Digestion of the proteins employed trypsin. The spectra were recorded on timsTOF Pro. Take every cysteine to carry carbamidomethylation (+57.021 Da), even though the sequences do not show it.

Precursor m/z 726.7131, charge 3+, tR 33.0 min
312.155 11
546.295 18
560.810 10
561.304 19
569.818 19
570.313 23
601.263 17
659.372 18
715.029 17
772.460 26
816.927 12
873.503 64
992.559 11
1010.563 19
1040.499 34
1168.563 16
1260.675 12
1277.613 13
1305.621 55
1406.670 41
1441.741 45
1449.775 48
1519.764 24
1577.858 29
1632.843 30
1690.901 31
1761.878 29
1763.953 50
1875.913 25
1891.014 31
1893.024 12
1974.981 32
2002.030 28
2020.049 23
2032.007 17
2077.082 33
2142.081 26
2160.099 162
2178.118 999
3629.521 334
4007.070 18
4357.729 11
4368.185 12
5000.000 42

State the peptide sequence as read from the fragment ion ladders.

Precursor at m/z 726.7131 and 3+, hence neutral mass 2177.117 Da.

y ions in order from the C-terminus, measured from water plus a proton (19.018):
y 546.295: +527.277 = an unassigned stretch
y 659.372: +113.077 = L/I
y 772.460: +113.088 = L/I
y 873.503: +101.043 = T
y 1010.563: +137.060 = H
y 1449.775: +439.212 = an unassigned stretch
y 1577.858: +128.083 = K
y 1891.014: +313.156 = an unassigned stretch
y 2020.049: +129.035 = E
y 2077.082: +57.033 = G
Subtract the last y ion from the whole peptide (MH+): 101.04 = T

Reading from the N-terminal end, the b series starts at a proton (1.007):
b 601.263: +600.256 = an unassigned stretch
b 1040.499: +439.236 = an unassigned stretch
b 1168.563: +128.064 = Q
b 1305.621: +137.058 = H
b 1406.670: +101.049 = T
b 1519.764: +113.094 = L/I
b 1632.843: +113.079 = L/I
b 1761.878: +129.035 = E
b 1875.913: +114.035 = N
b 1974.981: +99.068 = V
b 2032.007: +57.026 = G
Subtract the last b ion from the whole peptide (MH+, less water): 128.11 = K

b 1040.499 plus y 1449.775 differs from the neutral mass plus two protons by 311.14 = an unassigned stretch

These steps get as far as TGE[313.156 Da]K[311.14 Da]QHTLLENVGK, leaving the gaps open. I and L are not distinguished.

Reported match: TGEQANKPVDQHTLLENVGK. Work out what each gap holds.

313.156 = QAN (calculated 313.139)
311.14 = PVD (calculated 311.148)
Peptide mass: 2177.108 Da (calculated).

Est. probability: 99%
Peaks accounted for: 312.155 -> internal PVD, 546.295 -> y5, 560.810 -> y10-H2O++, 561.304 -> y10-NH3++, 569.818 -> y10++, 601.263 -> b6, 659.372 -> y6, 772.460 -> y7, 816.927 -> b15++, 873.503 -> y8, 992.559 -> y9-H2O, 1010.563 -> y9, 1040.499 -> b10, 1168.563 -> b11, 1305.621 -> b12, 1406.670 -> b13, 1449.775 -> y13, 1519.764 -> b14, 1577.858 -> y14, 1632.843 -> b15, 1761.878 -> b16, 1875.913 -> b17, 1891.014 -> y17, 1974.981 -> b18, 2002.030 -> y18-H2O, 2020.049 -> y18, 2032.007 -> b19, 2077.082 -> y19, 2178.118 -> parent